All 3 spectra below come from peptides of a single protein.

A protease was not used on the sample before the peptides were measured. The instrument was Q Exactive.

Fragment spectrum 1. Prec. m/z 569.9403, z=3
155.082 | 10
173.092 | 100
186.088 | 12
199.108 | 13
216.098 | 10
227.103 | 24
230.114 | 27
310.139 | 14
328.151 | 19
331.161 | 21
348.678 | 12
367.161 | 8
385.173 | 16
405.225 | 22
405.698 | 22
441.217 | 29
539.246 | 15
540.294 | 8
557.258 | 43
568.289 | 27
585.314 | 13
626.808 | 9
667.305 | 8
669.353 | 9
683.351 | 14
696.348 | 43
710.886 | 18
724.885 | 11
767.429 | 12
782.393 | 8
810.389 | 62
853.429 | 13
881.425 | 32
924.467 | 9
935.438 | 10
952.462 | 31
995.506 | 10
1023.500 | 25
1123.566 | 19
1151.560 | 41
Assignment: RFTYQNAAAQPETGPG
How sure: secure, 99%
Also possible: none
Fragment annotation:
155.082 | 10 "y2-H2O"
173.092 | 100 "y2"
186.088 | 12 "internal NA"
199.108 | 13 "internal PE-CO"
216.098 | 10 "?"
227.103 | 24 "internal PE"
230.114 | 27 "y3"
310.139 | 14 "internal PET-H2O"
328.151 | 19 "internal PET"
331.161 | 21 "y4"
348.678 | 12 "b5 2+"
367.161 | 8 "?"
385.173 | 16 "internal PETG"
405.225 | 22 "b3"
405.698 | 22 "b6 2+"
441.217 | 29 "b7 2+"
539.246 | 15 "y6-H2O"
540.294 | 8 "a4"
557.258 | 43 "y6"
568.289 | 27 "b4"
585.314 | 13 "?"
626.808 | 9 "?"
667.305 | 8 "y7-H2O"
669.353 | 9 "?"
683.351 | 14 "?"
696.348 | 43 "b5"
710.886 | 18 "?"
724.885 | 11 "?"
767.429 | 12 "?"
782.393 | 8 "a6"
810.389 | 62 "b6"
853.429 | 13 "a7"
881.425 | 32 "b7"
924.467 | 9 "a8"
935.438 | 10 "b8-NH3"
952.462 | 31 "b8"
995.506 | 10 "a9"
1023.500 | 25 "b9"
1123.566 | 19 "a10"
1151.560 | 41 "b10"

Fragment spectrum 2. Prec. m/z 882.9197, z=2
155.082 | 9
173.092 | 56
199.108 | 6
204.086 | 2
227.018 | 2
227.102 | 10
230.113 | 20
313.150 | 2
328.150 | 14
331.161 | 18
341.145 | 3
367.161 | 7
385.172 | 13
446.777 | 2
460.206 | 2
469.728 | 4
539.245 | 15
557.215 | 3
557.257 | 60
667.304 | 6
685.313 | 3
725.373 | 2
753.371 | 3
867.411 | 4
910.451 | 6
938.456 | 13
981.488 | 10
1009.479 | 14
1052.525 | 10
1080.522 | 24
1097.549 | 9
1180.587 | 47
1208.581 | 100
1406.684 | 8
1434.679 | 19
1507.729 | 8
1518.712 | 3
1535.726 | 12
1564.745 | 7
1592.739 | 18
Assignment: GRFTYQNAAAQPETGPG
How sure: secure, 99%
Also possible: none
Fragment annotation:
155.082 | 9 "y2-H2O"
173.092 | 56 "y2"
199.108 | 6 "internal PE-CO"
204.086 | 2 "?"
227.018 | 2 "?"
227.102 | 10 "internal PE"
230.113 | 20 "y3"
313.150 | 2 "y4-H2O"
328.150 | 14 "internal PET"
331.161 | 18 "y4"
341.145 | 3 "?"
367.161 | 7 "?"
385.172 | 13 "internal PETG"
446.777 | 2 "?"
460.206 | 2 "y5"
469.728 | 4 "b8 2+"
539.245 | 15 "y6-H2O"
557.215 | 3 "?"
557.257 | 60 "y6"
667.304 | 6 "y7-H2O"
685.313 | 3 "y7"
725.373 | 2 "a6"
753.371 | 3 "b6"
867.411 | 4 "b7"
910.451 | 6 "a8"
938.456 | 13 "b8"
981.488 | 10 "a9"
1009.479 | 14 "b9"
1052.525 | 10 "a10"
1080.522 | 24 "b10"
1097.549 | 9 "?"
1180.587 | 47 "a11"
1208.581 | 100 "b11"
1406.684 | 8 "a13"
1434.679 | 19 "b13"
1507.729 | 8 "a14"
1518.712 | 3 "?"
1535.726 | 12 "b14"
1564.745 | 7 "a15"
1592.739 | 18 "b15"

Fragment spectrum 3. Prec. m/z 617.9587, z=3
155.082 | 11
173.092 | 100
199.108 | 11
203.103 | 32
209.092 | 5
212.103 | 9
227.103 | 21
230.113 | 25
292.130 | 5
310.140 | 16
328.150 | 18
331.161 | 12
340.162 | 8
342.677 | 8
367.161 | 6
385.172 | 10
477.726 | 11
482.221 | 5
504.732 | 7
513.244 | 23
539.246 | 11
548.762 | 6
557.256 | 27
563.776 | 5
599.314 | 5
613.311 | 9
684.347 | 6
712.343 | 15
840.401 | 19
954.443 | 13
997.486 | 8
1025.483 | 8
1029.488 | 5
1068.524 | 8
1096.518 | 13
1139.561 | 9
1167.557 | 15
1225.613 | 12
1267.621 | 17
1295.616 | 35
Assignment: SGRFTYQNAAAQPETGPG
How sure: secure, 99%
Also possible: none
Fragment annotation:
155.082 | 11 "y2-H2O"
173.092 | 100 "y2"
199.108 | 11 "internal PE-CO"
203.103 | 32 "?"
209.092 | 5 "internal PE-H2O"
212.103 | 9 "y3-H2O"
227.103 | 21 "internal PE"
230.113 | 25 "y3"
292.130 | 5 "internal YQ"
310.140 | 16 "internal PET-H2O"
328.150 | 18 "internal PET"
331.161 | 12 "y4"
340.162 | 8 "?"
342.677 | 8 "?"
367.161 | 6 "?"
385.172 | 10 "internal PETG"
477.726 | 11 "b8 2+"
482.221 | 5 "?"
504.732 | 7 "b9-NH3 2+"
513.244 | 23 "b9 2+"
539.246 | 11 "y6-H2O"
548.762 | 6 "b10 2+"
557.256 | 27 "y6"
563.776 | 5 "?"
599.314 | 5 "?"
613.311 | 9 "?"
684.347 | 6 "a6"
712.343 | 15 "b6"
840.401 | 19 "b7"
954.443 | 13 "b8"
997.486 | 8 "a9"
1025.483 | 8 "b9"
1029.488 | 5 "?"
1068.524 | 8 "a10"
1096.518 | 13 "b10"
1139.561 | 9 "a11"
1167.557 | 15 "b11"
1225.613 | 12 "?"
1267.621 | 17 "a12"
1295.616 | 35 "b12"

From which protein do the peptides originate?
Tumor necrosis factor receptor superfamily member 10B (Tnfrsf10b, Q9QZM4, Mus musculus).

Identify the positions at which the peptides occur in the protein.
SGRFTYQNAAAQPETGPG (359-376), GRFTYQNAAAQPETGPG (360-376), RFTYQNAAAQPETGPG (361-376).

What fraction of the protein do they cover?
5% of the sequence (18 out of 381 residues).